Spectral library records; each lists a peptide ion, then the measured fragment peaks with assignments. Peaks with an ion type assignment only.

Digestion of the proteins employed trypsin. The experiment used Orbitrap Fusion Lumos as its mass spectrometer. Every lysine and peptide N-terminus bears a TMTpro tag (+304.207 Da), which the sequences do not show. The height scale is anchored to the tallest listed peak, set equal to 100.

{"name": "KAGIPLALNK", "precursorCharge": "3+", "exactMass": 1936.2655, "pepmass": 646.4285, "mz_values": [211.144, 282.180, 305.214, 369.261, 395.264, 404.780, 433.291, 451.319, 480.313, 489.833, 538.359, 565.362, 594.901, 630.421, 640.755, 678.446, 686.963, 737.520, 749.483, 791.528, 865.574, 942.597, 950.664, 959.620, 978.659, 1072.698, 1129.724, 1188.795, 1200.765, 1259.833, 1372.915, 1486.962], "intensity_values": [6, 11, 10, 7, 3, 6, 62, 33, 12, 100, 7, 44, 34, 23, 5, 34, 10, 9, 36, 7, 20, 5, 16, 71, 26, 2, 6, 3, 7, 5, 1, 2], "label": ["int. IP", "int. PLA", "cleaved tag", "b1(2+)", "int. IPLA", "b2(2+)", "b3(2+)", "y1", "y6(2+)", "b4(2+)", "b5(2+)", "y2", "b6(2+)", "b7(2+)", "p-NH3(3+)", "y3", "b8(2+)", "b1", "y4", "b2-NH3", "b3", "y6-NH3", "a4", "y6", "b4", "y7", "y8", "b6", "y9", "b7", "b8", "b9"]}
P(correct): 99%

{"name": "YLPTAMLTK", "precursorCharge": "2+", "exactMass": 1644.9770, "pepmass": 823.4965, "mz_values": [252.134, 270.144, 305.214, 383.226, 401.184, 440.283, 451.320, 468.277, 514.268, 552.367, 581.362, 615.318, 665.451, 678.415, 779.463, 796.491, 850.499, 867.527, 968.572, 969.583, 981.537, 1047.615, 1065.629, 1066.631, 1094.622, 1178.714, 1195.674], "intensity_values": [2, 4, 17, 1, 5, 26, 28, 100, 5, 34, 76, 2, 24, 1, 9, 13, 11, 10, 4, 5, 11, 3, 43, 76, 6, 7, 3], "label": ["int. PTA-H2O", "int. PTA", "cleaved tag", "int. LPTA", "int. PTAM", "a1", "y1", "b1", "int. PTAML", "y2", "b2", "int. PTAMLT", "y3", "b3", "b4", "y4", "b5", "y5", "y6", "y6+i", "b6", "y7-H2O", "y7", "a7", "b7", "y8", "b8"]}
P(correct): 99%

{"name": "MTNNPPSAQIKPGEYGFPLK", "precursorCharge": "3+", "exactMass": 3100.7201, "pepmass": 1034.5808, "mz_values": [284.123, 305.214, 353.180, 408.259, 436.254, 447.186, 451.319, 481.239, 537.302, 546.393, 564.403, 594.323, 651.276, 651.343, 656.368, 661.456, 674.452, 737.392, 748.363, 765.386, 808.523, 862.439, 865.547, 872.514, 887.492, 896.005, 929.058, 929.568, 984.578, 993.083, 1028.610, 1028.905, 1029.237, 1117.561, 1120.648, 1169.174, 1214.675, 1221.141, 1221.641, 1245.618, 1293.717, 1311.723, 1358.705, 1744.026, 1790.996], "intensity_values": [3, 19, 2, 7, 27, 2, 37, 8, 12, 3, 3, 6, 4, 23, 3, 100, 3, 15, 6, 94, 11, 12, 17, 14, 10, 53, 4, 9, 2, 3, 18, 8, 16, 8, 5, 25, 6, 4, 9, 12, 4, 68, 11, 6, 7], "label": ["int. PGE", "cleaved tag", "int. PPSA", "a1", "b1", "int. PGEY", "y1", "int. PPSAQ", "b2", "y2-H2O", "y2", "int. PPSAQI", "int. PGEYGF", "b3", "y9(2+)", "y3", "int. QIK", "a4", "b4-NH3", "b4", "y4", "b5", "y5", "y10(2+)", "b11-NH3(2+)", "b11(2+)", "y11(2+)", "int. PSAQIK", "y12-NH3(2+)", "y12(2+)", "y6", "p-NH3(3+)", "p-NH3(3+)+i", "b8", "y15(2+)", "y16(2+)", "y8", "b17(2+)", "b17(2+)+i", "b9", "y9-H2O", "y9", "b10", "y10", "b11"]}
P(correct): 99%

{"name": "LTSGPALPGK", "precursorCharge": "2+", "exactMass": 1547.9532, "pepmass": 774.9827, "mz_values": [305.214, 390.302, 418.298, 451.318, 508.340, 519.345, 605.393, 606.380, 645.387, 663.399, 718.479, 765.978, 803.496, 813.478, 831.488, 886.566, 916.576, 943.586, 944.572, 1030.621, 1131.671], "intensity_values": [8, 8, 26, 11, 3, 11, 100, 11, 2, 15, 11, 3, 8, 2, 39, 9, 11, 8, 50, 4, 9], "label": ["cleaved tag", "a1", "b1", "y1", "y2", "b2", "y3", "b3", "b4-H2O", "b4", "y4", "p-H2O(2+)", "a6", "b6-H2O", "b6", "y6", "a7", "y7", "b7", "y8", "y9"]}
P(correct): 99%